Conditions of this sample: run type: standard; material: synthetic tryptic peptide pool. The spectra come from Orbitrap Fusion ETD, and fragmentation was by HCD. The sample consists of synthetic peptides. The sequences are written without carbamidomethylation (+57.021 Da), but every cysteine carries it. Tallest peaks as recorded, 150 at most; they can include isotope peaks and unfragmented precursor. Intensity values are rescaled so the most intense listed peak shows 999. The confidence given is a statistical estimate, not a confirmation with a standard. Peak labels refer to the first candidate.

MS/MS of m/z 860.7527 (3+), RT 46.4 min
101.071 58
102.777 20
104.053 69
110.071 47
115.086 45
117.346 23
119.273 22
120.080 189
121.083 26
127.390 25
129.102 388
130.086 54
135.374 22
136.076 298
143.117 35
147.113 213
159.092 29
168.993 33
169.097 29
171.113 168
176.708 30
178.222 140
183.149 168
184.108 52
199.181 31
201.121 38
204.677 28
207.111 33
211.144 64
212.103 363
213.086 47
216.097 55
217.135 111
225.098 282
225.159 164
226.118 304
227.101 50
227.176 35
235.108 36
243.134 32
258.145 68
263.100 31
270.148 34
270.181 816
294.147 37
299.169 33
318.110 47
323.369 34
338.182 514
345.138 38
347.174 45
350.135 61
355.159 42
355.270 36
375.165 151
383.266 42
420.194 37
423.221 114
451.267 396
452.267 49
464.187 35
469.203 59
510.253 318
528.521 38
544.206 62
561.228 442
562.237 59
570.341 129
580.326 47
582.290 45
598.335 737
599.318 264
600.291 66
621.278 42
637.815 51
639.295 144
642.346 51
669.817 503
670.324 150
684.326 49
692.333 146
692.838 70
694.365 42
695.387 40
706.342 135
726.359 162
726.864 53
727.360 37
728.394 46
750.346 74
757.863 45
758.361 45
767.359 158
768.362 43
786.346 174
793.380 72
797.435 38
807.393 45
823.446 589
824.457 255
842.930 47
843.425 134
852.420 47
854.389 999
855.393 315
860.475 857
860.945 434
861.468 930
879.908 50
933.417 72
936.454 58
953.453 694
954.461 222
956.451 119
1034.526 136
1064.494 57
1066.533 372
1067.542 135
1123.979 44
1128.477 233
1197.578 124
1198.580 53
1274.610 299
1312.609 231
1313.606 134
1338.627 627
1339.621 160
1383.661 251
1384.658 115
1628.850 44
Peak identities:
* 101.071 = imm Q
* 104.053 = imm M
* 110.071 = imm H
* 120.080 = imm F
* 121.083 = imm F iso1
* 129.102 = y1-H2O
* 130.086 = y1-NH3
* 136.076 = imm Y
* 147.113 = y1
* 184.108 = int PN-CO
* 199.181 = int LI-CO
* 207.111 = int YA-CO
* 212.103 = int PN
* 216.097 = int SQ
* 217.135 = b4-H2O^2
* 225.098 = b2
* 226.118 = int PQ
* 227.176 = int LI
* 235.108 = int YA
* 258.145 = y2-H2O
* 318.110 = int ADM
* 338.182 = b3
* 345.138 = int SQE
* 350.135 = int YAD
* 375.165 = int PNY
* 423.221 = y3
* 451.267 = b4
* 452.267 = b4 iso1
* 510.253 = y4
* 561.228 = int PNYAD
* 562.237 = int PNYAD iso1
* 570.341 = a5
* 580.326 = b5-H2O
* 598.335 = b5
* 599.318 = b10^2
* 621.278 = y5-H2O
* 639.295 = y5
* 692.333 = b12^2
* 692.838 = b12^2 iso1
* 695.387 = b6
* 757.863 = b13^2
* 758.361 = b13^2 iso1
* 767.359 = y6
* 768.362 = y6 iso1
* 823.446 = b7
* 824.457 = b7 iso1
* 854.389 = y7
* 855.393 = y7 iso1
* 953.453 = y8
* 954.461 = y8 iso1
* 1034.526 = b9
* 1066.533 = y9
* 1067.542 = y9 iso1
* 1197.578 = b10
* 1198.580 = b10 iso1
* 1312.609 = y11
* 1313.606 = y11 iso1
* 1383.661 = b12
* 1384.658 = b12 iso1
Top candidate: SHLIFPQPNYADMLVSQESFEK (0.99)
PTMs: none
Error: -0.1 ppm
Matched intensity: 57%
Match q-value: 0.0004
Measured neutral mass: 2579.236 Da
Residues the ladder does not order: S1-H2, P8-N9, F20-E21